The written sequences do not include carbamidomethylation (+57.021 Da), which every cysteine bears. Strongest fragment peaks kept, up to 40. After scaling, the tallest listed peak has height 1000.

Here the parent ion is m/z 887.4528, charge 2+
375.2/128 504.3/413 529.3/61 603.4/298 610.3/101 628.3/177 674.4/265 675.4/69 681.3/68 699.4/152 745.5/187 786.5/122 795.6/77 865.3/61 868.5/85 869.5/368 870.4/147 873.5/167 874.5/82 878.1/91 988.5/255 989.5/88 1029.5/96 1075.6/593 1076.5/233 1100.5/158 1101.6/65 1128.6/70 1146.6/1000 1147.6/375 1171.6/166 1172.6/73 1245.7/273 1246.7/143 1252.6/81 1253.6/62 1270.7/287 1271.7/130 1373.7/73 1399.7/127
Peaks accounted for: 375.2 [y3 +SLR], 504.3 [y4 +E], 603.4 [y5 +V], 674.4 [y6 +A], 745.5 [y7 +A], 873.5 [y8 +Q], 988.5 [y9 +D], 1075.6 [y10 +S], 1146.6 [y11 +A], 1245.7 [y12 +V], 1373.7 [y13 +Q], 795.6 [y15²⁺ +SE], 529.3 [b5], 628.3 [b6 +V], 699.4 [b7 +A], 1029.5 [b10 +SDQ], 1100.5 [b11 +A], 1171.6 [b12 +A], 1270.7 [b13 +V], 1399.7 [b14 +E], 1128.6 [y11-H2O], 610.3 [b6-H2O], 681.3 [b7-H2O], 1252.6 [b13-H2O], 786.5 [b8 or y15-H2O²⁺], 675.4 [y6+i], 874.5 [y8+i], 989.5 [y9+i], 1076.5 [y10+i], 1101.6 [b11+i], 1147.6 [y11+i], 1172.6 [b12+i], 1246.7 [y12+i], 1271.7 [b13+i]
Top candidate: LASEQVASDQAAVESLR (confident)
Molecular formula: C73H124N22O29
Share of listed intensity explained: 89%
Cleavages seen: 12 of 16
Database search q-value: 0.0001

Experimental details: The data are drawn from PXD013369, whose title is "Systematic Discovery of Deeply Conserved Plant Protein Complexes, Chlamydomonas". The sample derives from Chlamydomonas reinhardtii. Conditions of this sample: run type: fraction series; material: whole cells; fraction: 50. Cleavage enzyme: trypsin. Peptides were fragmented with CID. Fragment tolerance: 0.5 m/z.